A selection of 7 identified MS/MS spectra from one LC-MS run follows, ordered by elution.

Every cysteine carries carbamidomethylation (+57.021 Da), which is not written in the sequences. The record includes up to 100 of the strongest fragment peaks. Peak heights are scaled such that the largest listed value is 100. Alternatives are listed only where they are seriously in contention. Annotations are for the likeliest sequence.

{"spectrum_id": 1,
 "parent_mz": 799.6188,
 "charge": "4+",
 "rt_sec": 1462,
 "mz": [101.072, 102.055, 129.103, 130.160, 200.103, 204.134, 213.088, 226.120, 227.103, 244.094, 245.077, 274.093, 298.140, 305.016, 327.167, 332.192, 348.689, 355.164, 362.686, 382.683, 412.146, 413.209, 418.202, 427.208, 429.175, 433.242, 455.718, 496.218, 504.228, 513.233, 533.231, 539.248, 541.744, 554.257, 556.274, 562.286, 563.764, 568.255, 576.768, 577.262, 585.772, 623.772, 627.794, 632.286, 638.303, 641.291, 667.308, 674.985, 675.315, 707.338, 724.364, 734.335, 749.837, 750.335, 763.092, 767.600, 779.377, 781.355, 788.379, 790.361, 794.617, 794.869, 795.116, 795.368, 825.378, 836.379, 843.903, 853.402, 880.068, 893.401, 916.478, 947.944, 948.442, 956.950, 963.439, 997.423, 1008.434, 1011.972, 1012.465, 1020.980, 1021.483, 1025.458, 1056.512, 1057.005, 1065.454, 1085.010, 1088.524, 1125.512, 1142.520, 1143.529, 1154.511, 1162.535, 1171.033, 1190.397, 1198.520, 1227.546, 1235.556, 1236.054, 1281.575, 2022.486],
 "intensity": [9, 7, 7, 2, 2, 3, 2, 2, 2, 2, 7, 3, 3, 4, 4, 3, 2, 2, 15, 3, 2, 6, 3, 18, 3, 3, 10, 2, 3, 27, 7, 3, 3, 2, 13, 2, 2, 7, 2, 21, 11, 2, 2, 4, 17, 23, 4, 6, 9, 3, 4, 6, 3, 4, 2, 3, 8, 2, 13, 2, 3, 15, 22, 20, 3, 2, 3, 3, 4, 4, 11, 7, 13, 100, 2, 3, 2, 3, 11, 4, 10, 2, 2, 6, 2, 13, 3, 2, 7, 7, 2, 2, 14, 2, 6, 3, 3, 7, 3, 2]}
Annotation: 101.072 [immonium Q]; 102.055 [immonium E]; 129.103 [y1-H2O]; 200.103 [a2]; 204.134 [y2]; 213.088 [int(DP)]; 226.120 [int(QP)]; 227.103 [int(PE)]; 244.094 [int(DGA)]; 298.140 [int(PAE)]; 332.192 [y3]; 355.164 [b7-NH3 2+]; 433.242 [y4]; 562.286 [y5]; 638.303 [y17 3+]; 779.377 [y14 2+]; 788.379 [y7]; 795.116 [prec-H2O 4+]; 795.368 [prec-H2O 4+ 13C]; 843.903 [y15 2+]; 880.068 [y25 3+]; 916.478 [y8]; 947.944 [y17-H2O 2+]; 948.442 [y17-NH3 2+]; 956.950 [y17 2+]; 1011.972 [y18-H2O 2+]; 1012.465 [y18-NH3 2+]; 1020.980 [y18 2+]; 1085.010 [y20 2+]; 1088.524 [y10]; 1142.520 [y21 2+]; 1171.033 [y22 2+]; 1235.556 [y23 2+]; 1236.054 [y23 2+ 13C]
Best hit: [Acetyl]-QGSKDPAEGDGAQPEETPRDGDKPEETQGK
Estimated confidence: good, 90%
Calculated monoisotopic mass: 3194.4236 Da
Order not fixed by the main ion series: Q1-D5, P6-A7, G11-A12, P14-E15, T17-D20, G21-D22, P24-E25, G29-K30

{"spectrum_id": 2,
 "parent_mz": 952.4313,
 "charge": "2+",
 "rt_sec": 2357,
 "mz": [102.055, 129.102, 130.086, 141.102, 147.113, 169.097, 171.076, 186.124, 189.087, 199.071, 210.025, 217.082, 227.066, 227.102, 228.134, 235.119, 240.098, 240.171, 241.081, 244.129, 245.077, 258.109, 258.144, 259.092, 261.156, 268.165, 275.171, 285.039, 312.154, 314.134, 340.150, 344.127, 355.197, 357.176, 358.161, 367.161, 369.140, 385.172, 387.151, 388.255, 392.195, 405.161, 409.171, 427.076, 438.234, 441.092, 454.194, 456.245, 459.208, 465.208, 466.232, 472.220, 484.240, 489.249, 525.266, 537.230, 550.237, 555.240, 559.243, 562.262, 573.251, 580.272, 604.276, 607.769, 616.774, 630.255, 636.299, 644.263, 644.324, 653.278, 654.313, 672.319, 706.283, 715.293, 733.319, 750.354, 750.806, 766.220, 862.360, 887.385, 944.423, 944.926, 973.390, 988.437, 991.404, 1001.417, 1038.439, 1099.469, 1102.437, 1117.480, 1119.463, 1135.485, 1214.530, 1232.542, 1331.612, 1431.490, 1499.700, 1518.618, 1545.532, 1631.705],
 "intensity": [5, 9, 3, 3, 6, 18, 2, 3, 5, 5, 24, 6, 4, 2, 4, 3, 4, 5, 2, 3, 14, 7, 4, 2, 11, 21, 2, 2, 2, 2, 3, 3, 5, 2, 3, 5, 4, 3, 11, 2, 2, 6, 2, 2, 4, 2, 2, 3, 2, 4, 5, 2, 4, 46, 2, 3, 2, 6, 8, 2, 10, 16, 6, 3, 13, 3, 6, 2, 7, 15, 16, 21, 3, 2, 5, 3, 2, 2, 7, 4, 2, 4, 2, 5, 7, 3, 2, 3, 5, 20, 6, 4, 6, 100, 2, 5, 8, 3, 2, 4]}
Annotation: 102.055 [immonium E]; 141.102 [int(PA-CO)]; 169.097 [int(PA)]; 171.076 [b2-H2O]; 189.087 [b2]; 199.071 [int(SE-H2O)]; 217.082 [int(SE)]; 227.102 [y2-H2O]; 235.119 [int(PH)]; 241.081 [int(EE-H2O)]; 258.109 [b3-H2O]; 259.092 [int(EE)]; 268.165 [int(PAV)]; 314.134 [int(SEP)]; 385.172 [int(SEPA)]; 387.151 [b4-H2O]; 405.161 [b4]; 465.208 [y4-H2O]; 555.240 [b6-H2O]; 559.243 [y10-H2O 2+]; 562.262 [y5-H2O]; 573.251 [b6]; 580.272 [y5]; 607.769 [y11-H2O 2+]; 616.774 [y11 2+]; 644.324 [a7]; 653.278 [int(PPEEAE)]; 654.313 [b7-H2O]; 672.319 [b7]; 750.354 [y14 2+]; 1038.439 [y9]; 1117.480 [y10-H2O]; 1135.485 [y10]; 1214.530 [y11-H2O]; 1232.542 [y11]; 1331.612 [y12]; 1499.700 [y14]
Best hit: STSEPAVPPEEAEPHTEP
Estimated confidence: good, 90%
Calculated monoisotopic mass: 1902.8483 Da
Order not fixed by the main ion series: S1-T2, S3-E4, P5-A6, E10-E13, P14-P18

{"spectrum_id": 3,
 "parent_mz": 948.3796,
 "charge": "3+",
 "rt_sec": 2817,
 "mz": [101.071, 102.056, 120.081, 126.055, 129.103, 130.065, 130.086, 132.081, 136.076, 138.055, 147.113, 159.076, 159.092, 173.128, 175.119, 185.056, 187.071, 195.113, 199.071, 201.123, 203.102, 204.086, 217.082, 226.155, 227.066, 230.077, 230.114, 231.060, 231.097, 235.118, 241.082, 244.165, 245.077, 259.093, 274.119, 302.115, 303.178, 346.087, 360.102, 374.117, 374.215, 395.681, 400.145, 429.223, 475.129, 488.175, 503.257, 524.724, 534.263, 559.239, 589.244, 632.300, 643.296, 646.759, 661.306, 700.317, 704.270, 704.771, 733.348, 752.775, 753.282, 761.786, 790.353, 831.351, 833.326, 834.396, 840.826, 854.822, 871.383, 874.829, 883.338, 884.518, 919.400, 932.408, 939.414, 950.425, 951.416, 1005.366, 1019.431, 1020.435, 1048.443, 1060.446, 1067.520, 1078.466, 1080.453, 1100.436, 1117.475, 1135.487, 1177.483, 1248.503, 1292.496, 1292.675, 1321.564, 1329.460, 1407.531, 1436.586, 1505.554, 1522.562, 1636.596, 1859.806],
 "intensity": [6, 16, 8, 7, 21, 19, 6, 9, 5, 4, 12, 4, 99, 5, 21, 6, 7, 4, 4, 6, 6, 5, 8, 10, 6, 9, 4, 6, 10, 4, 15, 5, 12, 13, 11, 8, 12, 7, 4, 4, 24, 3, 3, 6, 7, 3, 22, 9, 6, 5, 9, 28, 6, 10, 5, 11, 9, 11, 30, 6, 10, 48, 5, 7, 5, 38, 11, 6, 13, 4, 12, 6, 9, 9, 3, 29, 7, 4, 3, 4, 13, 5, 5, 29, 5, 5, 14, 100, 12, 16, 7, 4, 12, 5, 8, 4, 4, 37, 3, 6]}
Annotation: 101.071 [immonium Q]; 102.056 [immonium E]; 159.076 [int(GE-CO)]; 159.092 [immonium W]; 175.119 [y1]; 187.071 [int(GE)]; 195.113 [b2]; 199.071 [int(DT-H2O)]; 203.102 [int(TT)]; 217.082 [int(DT)]; 227.066 [int(ED-H2O)]; 231.060 [int(DD)]; 231.097 [int(TE)]; 235.118 [int(PH)]; 241.082 [int(EE-H2O)]; 245.077 [int(ED)]; 259.093 [int(EE)]; 274.119 [int(DW-CO)]; 302.115 [int(DW)]; 303.178 [y2]; 346.087 [int(DDD)]; 360.102 [int(EDD)]; 374.117 [int(EED)]; 374.215 [y3]; 395.681 [b7 2+]; 429.223 [b4]; 475.129 [int(EDDD)]; 488.175 [int(DWGE)]; 503.257 [y4]; 524.724 [b9 2+]; 559.239 [y10-H2O 2+]; 589.244 [b10 2+]; 632.300 [y5]; 643.296 [b6-H2O]; 646.759 [b11 2+]; 661.306 [b6]; 704.270 [b12 2+]; 704.771 [b12 2+ 13C]; 733.348 [y6]; 752.775 [b13-H2O 2+]; 753.282 [b13-H2O 2+ 13C]; 761.786 [b13 2+]; 790.353 [b7]; 834.396 [y7]; 854.822 [b14 2+]; 883.338 [b15 2+]; 919.400 [b8]; 1005.366 [b17 2+]; 1048.443 [b9]; 1060.446 [y9-H2O]; 1078.466 [y9]; 1117.475 [y10-H2O]; 1135.487 [y10]; 1177.483 [b10]; 1321.564 [y11]; 1407.531 [b12]; 1436.586 [y12]; 1522.562 [b13]
Best hit: PPPHTMEEEEDDDWGEDTTEEAQR
Estimated confidence: firm, 99%
Calculated monoisotopic mass: 2842.1148 Da
Order not fixed by the main ion series: P3-H4, T5-M6, E16-D17

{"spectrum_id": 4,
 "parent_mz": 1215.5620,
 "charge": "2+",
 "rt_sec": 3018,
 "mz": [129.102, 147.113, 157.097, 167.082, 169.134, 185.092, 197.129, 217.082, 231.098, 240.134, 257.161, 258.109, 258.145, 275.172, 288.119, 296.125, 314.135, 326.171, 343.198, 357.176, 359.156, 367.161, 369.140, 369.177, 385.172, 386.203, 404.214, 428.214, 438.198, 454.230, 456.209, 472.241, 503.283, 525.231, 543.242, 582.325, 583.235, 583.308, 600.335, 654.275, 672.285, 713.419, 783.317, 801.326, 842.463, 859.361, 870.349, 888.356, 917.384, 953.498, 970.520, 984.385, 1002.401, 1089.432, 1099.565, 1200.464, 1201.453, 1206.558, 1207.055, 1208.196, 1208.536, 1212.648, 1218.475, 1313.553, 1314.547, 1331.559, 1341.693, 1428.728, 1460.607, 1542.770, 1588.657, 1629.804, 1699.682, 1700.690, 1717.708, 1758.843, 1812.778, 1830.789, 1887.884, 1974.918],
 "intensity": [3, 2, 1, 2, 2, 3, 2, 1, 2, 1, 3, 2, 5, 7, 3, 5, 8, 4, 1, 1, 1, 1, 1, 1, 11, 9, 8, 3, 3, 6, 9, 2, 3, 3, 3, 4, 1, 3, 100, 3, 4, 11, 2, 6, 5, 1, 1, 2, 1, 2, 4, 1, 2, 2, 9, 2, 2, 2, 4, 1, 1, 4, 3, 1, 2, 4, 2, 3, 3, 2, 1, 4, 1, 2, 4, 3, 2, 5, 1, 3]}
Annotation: 129.102 [y1-H2O]; 147.113 [y1]; 157.097 [a2]; 167.082 [b2-H2O]; 169.134 [int(PV-CO)]; 185.092 [b2]; 197.129 [int(PV)]; 217.082 [int(SE)]; 257.161 [y2-H2O]; 258.109 [int(EQ)]; 258.145 [y2-NH3]; 275.172 [y2]; 288.119 [int(SEA)]; 296.125 [b3-H2O]; 314.135 [b3]; 326.171 [int(PVE)]; 357.176 [a4]; 359.156 [int(SEAA)]; 367.161 [b4-H2O]; 385.172 [b4]; 386.203 [y3-H2O]; 404.214 [y3]; 428.214 [a5]; 438.198 [b5-H2O]; 454.230 [int(PVEQ)]; 456.209 [b5]; 503.283 [y4]; 525.231 [b6-H2O]; 543.242 [b6]; 582.325 [y5-H2O]; 583.308 [y5-NH3]; 600.335 [y5]; 654.275 [b7-H2O]; 672.285 [b7]; 713.419 [y6]; 783.317 [b8-H2O]; 801.326 [b8]; 842.463 [y7]; 870.349 [b9-H2O]; 888.356 [b9]; 953.498 [y8-NH3]; 970.520 [y8]; 984.385 [b10-H2O]; 1002.401 [b10]; 1089.432 [b11]; 1099.565 [y9]; 1200.464 [b12-H2O]; 1201.453 [b12-NH3]; 1206.558 [prec-H2O 2+]; 1207.055 [prec-NH3 2+]; 1212.648 [y10]; 1218.475 [b12]; 1313.553 [b13-H2O]; 1314.547 [b13-H2O 13C]; 1331.559 [b13]; 1341.693 [y11]; 1428.728 [y12]; 1460.607 [b14]; 1542.770 [y13]; 1588.657 [b15]; 1629.804 [y14]; 1699.682 [b16-H2O]; 1700.690 [b16-NH3]; 1717.708 [b16]; 1758.843 [y15]; 1812.778 [b17-H2O]; 1830.789 [b17]; 1887.884 [y16]; 1974.918 [y17]
Best hit: PSEAASEESNSEIEQEIPVEQK
Estimated confidence: firm, 99%
Calculated monoisotopic mass: 2429.1082 Da
Order not fixed by the main ion series: P1-S2

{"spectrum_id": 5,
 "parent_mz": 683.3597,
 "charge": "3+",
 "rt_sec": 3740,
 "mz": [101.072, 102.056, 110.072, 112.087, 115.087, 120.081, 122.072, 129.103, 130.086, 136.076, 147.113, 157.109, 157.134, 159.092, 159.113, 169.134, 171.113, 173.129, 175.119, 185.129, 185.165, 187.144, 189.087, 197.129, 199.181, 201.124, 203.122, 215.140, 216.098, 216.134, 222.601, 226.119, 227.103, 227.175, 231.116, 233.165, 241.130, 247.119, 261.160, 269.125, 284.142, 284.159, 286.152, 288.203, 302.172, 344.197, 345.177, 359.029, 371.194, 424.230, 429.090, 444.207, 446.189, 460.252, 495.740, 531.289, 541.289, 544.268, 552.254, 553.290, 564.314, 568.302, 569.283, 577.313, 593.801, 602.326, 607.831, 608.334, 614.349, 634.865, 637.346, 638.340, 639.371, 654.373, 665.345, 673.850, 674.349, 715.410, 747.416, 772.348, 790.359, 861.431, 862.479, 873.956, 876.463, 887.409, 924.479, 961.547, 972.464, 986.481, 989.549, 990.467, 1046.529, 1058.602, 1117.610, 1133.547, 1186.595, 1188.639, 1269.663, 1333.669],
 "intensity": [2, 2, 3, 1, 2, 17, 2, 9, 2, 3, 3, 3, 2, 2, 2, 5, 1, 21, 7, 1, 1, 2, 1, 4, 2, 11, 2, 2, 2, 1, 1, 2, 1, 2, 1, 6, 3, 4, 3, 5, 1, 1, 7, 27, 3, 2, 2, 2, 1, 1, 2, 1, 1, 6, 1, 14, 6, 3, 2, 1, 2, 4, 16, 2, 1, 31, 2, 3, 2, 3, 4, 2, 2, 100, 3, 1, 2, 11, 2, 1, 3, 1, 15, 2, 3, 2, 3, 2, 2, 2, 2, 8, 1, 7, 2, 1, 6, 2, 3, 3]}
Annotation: 101.072 [immonium Q]; 102.056 [immonium E]; 112.087 [immonium R-NH3]; 120.081 [immonium F]; 157.109 [y1-H2O]; 157.134 [int(IA-CO)]; 169.134 [int(PV-CO)]; 173.129 [a2]; 175.119 [y1]; 185.129 [int(IA)]; 187.144 [int(IT-CO)]; 189.087 [int(TS)]; 197.129 [int(PV)]; 201.124 [b2]; 215.140 [int(IT)]; 216.098 [int(SQ)]; 216.134 [int(SK)]; 227.103 [int(EP)]; 233.165 [int(FI-CO)]; 261.160 [int(FI)]; 284.159 [b3-H2O]; 288.203 [y2]; 302.172 [b3]; 344.197 [int(PVF)]; 345.177 [int(ESK)]; 371.194 [b4-H2O]; 446.189 [int(TSQE)]; 460.252 [y4]; 495.740 [b9 2+]; 531.289 [y5]; 544.268 [b10 2+]; 593.801 [b11 2+]; 602.326 [y6]; 715.410 [y7]; 861.431 [b8]; 862.479 [y8]; 873.956 [y16 2+]; 924.479 [y17 2+]; 961.547 [y9]; 972.464 [b9-H2O]; 990.467 [b9]; 1058.602 [y10]; 1186.595 [b11]; 1333.669 [b12]
Best hit: SITSQESKEPVFIAAGDIR
Estimated confidence: firm, 99%
Calculated monoisotopic mass: 2047.0586 Da
Order not fixed by the main ion series: S1-I2, S4-K8, G16-D17

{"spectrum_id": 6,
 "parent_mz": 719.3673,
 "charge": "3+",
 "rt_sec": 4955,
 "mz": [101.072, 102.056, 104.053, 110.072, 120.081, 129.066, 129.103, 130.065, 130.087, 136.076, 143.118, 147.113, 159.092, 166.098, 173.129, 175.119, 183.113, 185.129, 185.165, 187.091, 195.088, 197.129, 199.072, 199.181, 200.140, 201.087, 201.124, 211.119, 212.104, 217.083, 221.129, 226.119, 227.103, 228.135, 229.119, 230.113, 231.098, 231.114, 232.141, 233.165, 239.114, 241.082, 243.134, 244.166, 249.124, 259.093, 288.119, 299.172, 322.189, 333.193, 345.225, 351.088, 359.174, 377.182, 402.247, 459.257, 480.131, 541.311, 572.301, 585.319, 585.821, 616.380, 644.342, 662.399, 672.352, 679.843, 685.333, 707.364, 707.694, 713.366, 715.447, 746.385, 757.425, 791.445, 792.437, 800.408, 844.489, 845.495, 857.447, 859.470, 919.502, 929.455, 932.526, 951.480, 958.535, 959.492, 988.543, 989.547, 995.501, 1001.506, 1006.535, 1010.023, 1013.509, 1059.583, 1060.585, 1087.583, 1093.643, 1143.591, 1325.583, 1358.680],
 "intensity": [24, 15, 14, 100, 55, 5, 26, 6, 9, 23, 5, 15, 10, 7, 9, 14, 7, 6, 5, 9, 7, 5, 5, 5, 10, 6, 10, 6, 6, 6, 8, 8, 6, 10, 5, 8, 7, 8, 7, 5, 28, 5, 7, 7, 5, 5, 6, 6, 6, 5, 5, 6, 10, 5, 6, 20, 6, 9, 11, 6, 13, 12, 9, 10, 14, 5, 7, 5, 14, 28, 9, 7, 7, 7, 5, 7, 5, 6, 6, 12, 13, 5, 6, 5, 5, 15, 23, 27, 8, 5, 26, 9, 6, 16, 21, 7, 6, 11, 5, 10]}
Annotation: 101.072 [immonium Q]; 102.056 [immonium E]; 110.072 [immonium H]; 120.081 [immonium F]; 211.119 [a2]; 239.114 [b2]; 402.247 [y3]; 572.301 [y9 2+]; 662.399 [y5]; 679.843 [y11 2+]; 685.333 [b6]; 713.366 [prec-H2O 3+]; 791.445 [y6]; 857.447 [y14 2+]; 919.502 [y7]; 959.492 [y16 2+]; 995.501 [b9-H2O]; 1001.506 [y17-NH3 2+]; 1006.535 [y8]; 1010.023 [y17 2+]; 1013.509 [b9]; 1143.591 [y9]; 1358.680 [y11]
Best hit: HTGFLEISQHSQEFINRL
Estimated confidence: firm, 99%
Calculated monoisotopic mass: 2155.0811 Da
Order not fixed by the main ion series: G3-F4, L5-E6, S8-Q9, F14-I15, N16-L18

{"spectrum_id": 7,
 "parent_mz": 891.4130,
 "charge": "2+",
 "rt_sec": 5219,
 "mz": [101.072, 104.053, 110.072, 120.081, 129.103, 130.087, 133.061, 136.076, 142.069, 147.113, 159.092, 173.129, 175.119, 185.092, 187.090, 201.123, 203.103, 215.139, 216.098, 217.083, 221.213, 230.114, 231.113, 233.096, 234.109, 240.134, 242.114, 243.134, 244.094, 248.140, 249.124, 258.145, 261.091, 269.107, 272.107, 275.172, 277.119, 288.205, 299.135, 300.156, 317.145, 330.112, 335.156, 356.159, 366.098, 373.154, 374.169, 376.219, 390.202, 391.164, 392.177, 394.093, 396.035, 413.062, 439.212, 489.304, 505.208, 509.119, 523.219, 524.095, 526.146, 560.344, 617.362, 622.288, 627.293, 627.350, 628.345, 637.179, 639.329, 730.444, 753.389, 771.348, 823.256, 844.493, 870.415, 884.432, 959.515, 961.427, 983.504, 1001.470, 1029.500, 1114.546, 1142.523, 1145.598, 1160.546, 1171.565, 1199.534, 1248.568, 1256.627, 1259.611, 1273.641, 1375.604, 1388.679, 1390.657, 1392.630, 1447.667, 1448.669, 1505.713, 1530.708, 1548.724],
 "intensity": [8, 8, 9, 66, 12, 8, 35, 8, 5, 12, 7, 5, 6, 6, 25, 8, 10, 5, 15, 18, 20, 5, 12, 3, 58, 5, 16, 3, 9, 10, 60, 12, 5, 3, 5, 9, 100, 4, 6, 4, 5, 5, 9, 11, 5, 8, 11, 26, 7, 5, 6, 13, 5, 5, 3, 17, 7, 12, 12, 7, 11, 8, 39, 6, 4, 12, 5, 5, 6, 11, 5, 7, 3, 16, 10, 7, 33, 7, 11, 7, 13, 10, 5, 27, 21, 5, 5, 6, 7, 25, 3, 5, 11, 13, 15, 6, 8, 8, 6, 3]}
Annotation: 104.053 [immonium M]; 110.072 [immonium H]; 120.081 [immonium F]; 133.061 [y1]; 173.129 [int(SI-CO)]; 185.092 [int(TT-H2O)]; 201.123 [int(SI)]; 203.103 [int(TT)]; 215.139 [int(EL-CO)]; 216.098 [y2-H2O]; 217.083 [y2-NH3]; 234.109 [y2]; 240.134 [int(LGS-H2O)]; 243.134 [int(EL)]; 249.124 [a2]; 258.145 [int(LGS)]; 269.107 [int(HM)]; 277.119 [b2]; 300.156 [int(ELG)]; 317.145 [y3-H2O]; 335.156 [y3]; 374.169 [y4-H2O]; 390.202 [b3]; 391.164 [int(MGTT)]; 392.177 [y4]; 439.212 [int(AHMV)]; 505.208 [y5-H2O]; 523.219 [y5]; 622.288 [y6]; 961.427 [y9]; 1029.500 [b10]; 1142.523 [b11-H2O]; 1160.546 [b11]; 1248.568 [y12]; 1259.611 [b12]; 1375.604 [y14-NH3]; 1390.657 [b13]; 1392.630 [y14]; 1447.667 [b14]; 1448.669 [b14 13C]; 1505.713 [y15]; 1530.708 [b15-H2O]; 1548.724 [b15]
Best hit: FELGSSSIAHMVMGTTN
Estimated confidence: firm, 99%
Calculated monoisotopic mass: 1780.8124 Da
Order not fixed by the main ion series: F1-E2, G4-S5, S6-I8, A9-H10

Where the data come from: The sample was prepared from Homo sapiens. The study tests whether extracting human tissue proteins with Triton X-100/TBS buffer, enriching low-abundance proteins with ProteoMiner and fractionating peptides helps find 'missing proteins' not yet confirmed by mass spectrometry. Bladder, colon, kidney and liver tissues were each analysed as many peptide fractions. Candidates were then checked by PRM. Recorded for this sample: material: bladder tissue; method: LC-MS/MS, Q Exactive HF. Fragmentation = HCD.